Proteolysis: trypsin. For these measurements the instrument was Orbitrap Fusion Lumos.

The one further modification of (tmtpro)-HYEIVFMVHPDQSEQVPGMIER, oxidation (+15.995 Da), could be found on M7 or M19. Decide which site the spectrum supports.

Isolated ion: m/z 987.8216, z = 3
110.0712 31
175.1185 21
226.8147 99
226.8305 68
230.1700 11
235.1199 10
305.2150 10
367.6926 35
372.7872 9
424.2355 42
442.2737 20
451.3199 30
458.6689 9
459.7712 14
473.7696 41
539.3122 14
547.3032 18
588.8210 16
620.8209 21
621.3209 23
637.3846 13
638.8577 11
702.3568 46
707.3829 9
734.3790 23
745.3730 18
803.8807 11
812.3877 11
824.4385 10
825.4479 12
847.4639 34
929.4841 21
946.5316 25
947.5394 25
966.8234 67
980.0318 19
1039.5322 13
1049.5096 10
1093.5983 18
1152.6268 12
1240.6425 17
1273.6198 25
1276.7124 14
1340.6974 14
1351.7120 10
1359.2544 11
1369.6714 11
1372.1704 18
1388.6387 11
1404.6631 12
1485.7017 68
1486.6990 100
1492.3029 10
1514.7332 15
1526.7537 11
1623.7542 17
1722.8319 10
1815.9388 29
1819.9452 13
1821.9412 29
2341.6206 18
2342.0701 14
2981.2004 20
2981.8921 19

Looking at y6+ at 702.3568, y11+ at 1273.6198 and y13+ at 1485.7017, the match is with M7, not with M19. M7 bears the modification, and the peptide is (tmtpro)-HYEIVFM(ox)VHPDQSEQVPGMIER.

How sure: 99%
Labelled peaks: 110.0712 (imm. H) | 175.1185 (y1+) | 305.2150 (whole tag) | 367.6926 (b3++) | 424.2355 (b4++) | 442.2737 (b1+) | 473.7696 (b5++) | 547.3032 (b6++) | 620.8209 (b7++) | 621.3209 (b7++ 13C) | 702.3568 (y6+) | 734.3790 (b3+) | 847.4639 (b4+) | 929.4841 (y8+) | 946.5316 (b5+) | 947.5394 (b5+ 13C) | 1093.5983 (b6+) | 1240.6425 (b7+) | 1273.6198 (y11+) | 1388.6387 (y12+) | 1485.7017 (y13+) | 1486.6990 (y13+ 13C)